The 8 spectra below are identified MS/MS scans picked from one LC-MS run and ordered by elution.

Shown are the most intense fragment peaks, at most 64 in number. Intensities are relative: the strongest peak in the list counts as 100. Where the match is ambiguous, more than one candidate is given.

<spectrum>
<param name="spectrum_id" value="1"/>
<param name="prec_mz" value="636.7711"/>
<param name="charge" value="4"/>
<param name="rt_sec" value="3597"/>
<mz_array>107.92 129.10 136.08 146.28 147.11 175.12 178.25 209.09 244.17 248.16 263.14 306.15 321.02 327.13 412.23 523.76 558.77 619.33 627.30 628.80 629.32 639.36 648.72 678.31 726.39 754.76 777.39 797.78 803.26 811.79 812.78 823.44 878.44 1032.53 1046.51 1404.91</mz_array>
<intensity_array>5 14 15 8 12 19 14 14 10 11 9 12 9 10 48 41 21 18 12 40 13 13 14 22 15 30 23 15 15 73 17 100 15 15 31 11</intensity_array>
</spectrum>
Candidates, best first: {"DADSHSDNDHDSPDNVPSDVHLR": "90%"}
Peak identities: y1 at 175.12; PDN internal at 327.13; y7²⁺ at 412.23; y5 at 639.36; b12²⁺ at 648.72; y6 at 726.39; b14²⁺ at 754.76; b15-NH3²⁺ at 803.26; b15²⁺ at 811.79; y7 at 823.44

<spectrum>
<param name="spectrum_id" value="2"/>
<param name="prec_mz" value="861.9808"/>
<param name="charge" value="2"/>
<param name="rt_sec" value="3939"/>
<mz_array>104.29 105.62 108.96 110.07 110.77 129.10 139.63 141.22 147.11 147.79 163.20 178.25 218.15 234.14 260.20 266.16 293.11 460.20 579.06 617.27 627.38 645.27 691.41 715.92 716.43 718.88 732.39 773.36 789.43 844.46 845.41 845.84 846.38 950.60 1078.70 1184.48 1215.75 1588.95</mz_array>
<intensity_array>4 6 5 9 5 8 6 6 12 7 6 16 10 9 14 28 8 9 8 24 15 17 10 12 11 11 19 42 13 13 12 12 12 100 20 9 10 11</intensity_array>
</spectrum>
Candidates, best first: {"YESQHKPLLGGGPVIK": "90%"}
Peak identities: immonium H at 110.07; y1-H2O at 129.10; y1 at 147.11; y2 at 260.20; HK internal at 266.16; b2 at 293.11; a5 at 617.27; y7 at 627.38; b5 at 645.27; y14²⁺ at 715.92; b14²⁺ at 732.39; b6 at 773.36; y10 at 950.60; y11 at 1078.70; y12 at 1215.75

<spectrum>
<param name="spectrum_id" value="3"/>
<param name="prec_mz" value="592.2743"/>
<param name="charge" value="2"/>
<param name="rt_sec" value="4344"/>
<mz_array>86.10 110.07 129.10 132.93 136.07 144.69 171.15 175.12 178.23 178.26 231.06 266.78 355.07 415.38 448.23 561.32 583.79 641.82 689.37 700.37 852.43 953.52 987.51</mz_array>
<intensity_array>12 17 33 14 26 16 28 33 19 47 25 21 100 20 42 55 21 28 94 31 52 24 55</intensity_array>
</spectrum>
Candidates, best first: {"DDTYQLC[+71.0371]VR": "90%"}
Peak identities: immonium L/I at 86.10; immonium Y at 136.07; y1 at 175.12; b2 at 231.06; y3 at 448.23; y4 at 561.32; y5 at 689.37; y6 at 852.43

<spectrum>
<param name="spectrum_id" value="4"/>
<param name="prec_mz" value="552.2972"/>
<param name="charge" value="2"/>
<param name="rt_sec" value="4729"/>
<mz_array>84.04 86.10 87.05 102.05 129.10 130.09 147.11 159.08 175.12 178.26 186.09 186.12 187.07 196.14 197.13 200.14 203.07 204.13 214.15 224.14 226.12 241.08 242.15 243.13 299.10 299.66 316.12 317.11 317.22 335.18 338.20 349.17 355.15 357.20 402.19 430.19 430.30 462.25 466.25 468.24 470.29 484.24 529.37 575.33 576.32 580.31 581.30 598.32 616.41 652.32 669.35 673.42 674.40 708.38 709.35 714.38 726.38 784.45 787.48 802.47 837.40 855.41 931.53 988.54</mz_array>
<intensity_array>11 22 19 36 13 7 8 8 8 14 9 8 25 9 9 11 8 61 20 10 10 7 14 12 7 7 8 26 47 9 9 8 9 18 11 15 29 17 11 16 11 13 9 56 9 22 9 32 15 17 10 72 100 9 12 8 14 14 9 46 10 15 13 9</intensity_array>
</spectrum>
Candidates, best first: {"DSNIVILC[+71.0371]R": "90%"}
Peak identities: immonium L/I at 86.10; immonium N at 87.05; y1 at 175.12; b2 at 203.07; b3-H2O at 299.10; b3 at 317.11; y2 at 349.17; b4 at 430.19; y3 at 462.25; y4 at 575.33; y5 at 674.40; y6 at 787.48

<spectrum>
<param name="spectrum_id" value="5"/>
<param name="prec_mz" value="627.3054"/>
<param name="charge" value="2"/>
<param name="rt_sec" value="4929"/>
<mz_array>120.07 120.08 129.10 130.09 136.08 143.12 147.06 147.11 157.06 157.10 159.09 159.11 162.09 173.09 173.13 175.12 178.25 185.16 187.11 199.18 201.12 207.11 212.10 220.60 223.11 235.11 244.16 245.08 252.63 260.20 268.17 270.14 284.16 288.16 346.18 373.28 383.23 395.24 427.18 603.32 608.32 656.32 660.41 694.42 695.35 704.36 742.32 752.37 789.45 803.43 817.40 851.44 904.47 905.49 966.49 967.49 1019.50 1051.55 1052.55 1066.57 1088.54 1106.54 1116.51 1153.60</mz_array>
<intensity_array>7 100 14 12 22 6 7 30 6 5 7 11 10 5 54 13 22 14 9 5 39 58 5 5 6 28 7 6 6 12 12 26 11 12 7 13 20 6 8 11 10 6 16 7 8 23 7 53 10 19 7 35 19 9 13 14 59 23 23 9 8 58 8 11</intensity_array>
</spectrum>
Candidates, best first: {"FSDDEC[+71.0371]ILIK": "90%"}
Peak identities: immonium F at 120.08; y1-H2O at 129.10; y1-NH3 at 130.09; y1 at 147.11; a2 at 207.11; b2 at 235.11; y2 at 260.20; y3 at 373.28; y5 at 660.41; y6 at 789.45; y7 at 904.47; y8 at 1019.50; y9-H2O at 1088.54; y9 at 1106.54

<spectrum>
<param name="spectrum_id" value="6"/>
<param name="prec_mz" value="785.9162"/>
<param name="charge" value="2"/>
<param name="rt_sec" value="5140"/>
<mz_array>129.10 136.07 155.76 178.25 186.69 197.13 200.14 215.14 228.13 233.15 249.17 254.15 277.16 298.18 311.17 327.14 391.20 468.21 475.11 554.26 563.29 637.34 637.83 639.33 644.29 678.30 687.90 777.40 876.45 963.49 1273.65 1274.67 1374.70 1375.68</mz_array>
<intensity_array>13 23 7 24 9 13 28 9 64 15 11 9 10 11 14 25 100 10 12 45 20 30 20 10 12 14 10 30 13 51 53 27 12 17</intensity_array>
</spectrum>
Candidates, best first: {"VPTPNVSVVDLTC[+71.0371]R": "90%"}
Peak identities: b2 at 197.13; b3 at 298.18; y4 at 563.29; y11²⁺ at 637.34; y6 at 777.40; y7 at 876.45; y8 at 963.49; y11 at 1273.65; y12 at 1374.70

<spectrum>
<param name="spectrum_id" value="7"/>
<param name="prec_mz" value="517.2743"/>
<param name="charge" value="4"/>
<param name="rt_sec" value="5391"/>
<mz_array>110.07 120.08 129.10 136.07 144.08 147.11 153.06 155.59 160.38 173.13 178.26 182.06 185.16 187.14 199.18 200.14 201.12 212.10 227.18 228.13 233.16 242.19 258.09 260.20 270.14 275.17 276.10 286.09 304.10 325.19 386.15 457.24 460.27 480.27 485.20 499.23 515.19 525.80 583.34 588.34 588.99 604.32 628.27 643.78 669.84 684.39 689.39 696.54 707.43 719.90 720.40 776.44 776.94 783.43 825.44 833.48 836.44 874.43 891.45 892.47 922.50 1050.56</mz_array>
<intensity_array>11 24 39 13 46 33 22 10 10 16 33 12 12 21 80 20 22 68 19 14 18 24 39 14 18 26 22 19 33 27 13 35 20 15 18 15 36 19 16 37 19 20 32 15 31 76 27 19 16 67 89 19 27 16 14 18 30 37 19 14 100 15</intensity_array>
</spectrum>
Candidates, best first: {"EC[+71.0371]PNIAGFIKPHIDEALK": "90%"}
Peak identities: immonium H at 110.07; immonium F at 120.08; y1-H2O at 129.10; y1 at 147.11; y2-H2O at 242.19; y2 at 260.20; a2 at 276.10; b2-H2O at 286.09; b2 at 304.10; PNI internal at 325.19; C[+71.0371]PN internal at 386.15; y4 at 460.27; y13³⁺ at 480.27; b4 at 515.19; y9²⁺ at 525.80; y16³⁺ at 588.34; b5 at 628.27; y12²⁺ at 684.39; y13²⁺ at 719.90; y13²⁺ 13C at 720.40; y14²⁺ at 776.44; y14²⁺ 13C at 776.94; y7 at 825.44; y15²⁺ at 833.48; y8 at 922.50

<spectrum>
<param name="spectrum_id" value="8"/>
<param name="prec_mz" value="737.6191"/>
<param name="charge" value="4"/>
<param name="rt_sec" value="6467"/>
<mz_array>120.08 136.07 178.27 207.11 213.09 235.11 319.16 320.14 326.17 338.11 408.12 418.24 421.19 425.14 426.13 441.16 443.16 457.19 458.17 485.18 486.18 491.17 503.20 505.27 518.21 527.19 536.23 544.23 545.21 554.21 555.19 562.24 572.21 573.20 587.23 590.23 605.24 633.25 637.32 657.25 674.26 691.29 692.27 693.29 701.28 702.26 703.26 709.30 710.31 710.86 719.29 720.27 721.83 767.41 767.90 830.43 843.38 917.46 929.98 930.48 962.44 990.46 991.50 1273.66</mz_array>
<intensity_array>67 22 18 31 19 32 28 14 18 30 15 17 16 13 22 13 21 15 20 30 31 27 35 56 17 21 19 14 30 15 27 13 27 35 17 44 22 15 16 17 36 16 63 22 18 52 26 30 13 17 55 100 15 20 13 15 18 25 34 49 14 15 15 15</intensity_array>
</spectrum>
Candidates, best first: {"FASAGYM[Oxidation]VFVPDILFGDAISSDKPIDR": "90%"}
Peak identities: immonium F at 120.08; immonium Y at 136.07; y12²⁺ at 637.32; y13²⁺ at 710.86; y14²⁺ at 767.41; y7 at 830.43; b8 at 843.38; y8 at 917.46; y17²⁺ at 929.98; y17²⁺ 13C at 930.48; y12 at 1273.66

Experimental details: Sample conditions: organism: Saccharomyces cerevisiae. Proteolysis: trypsin. Fragmentation: HCD.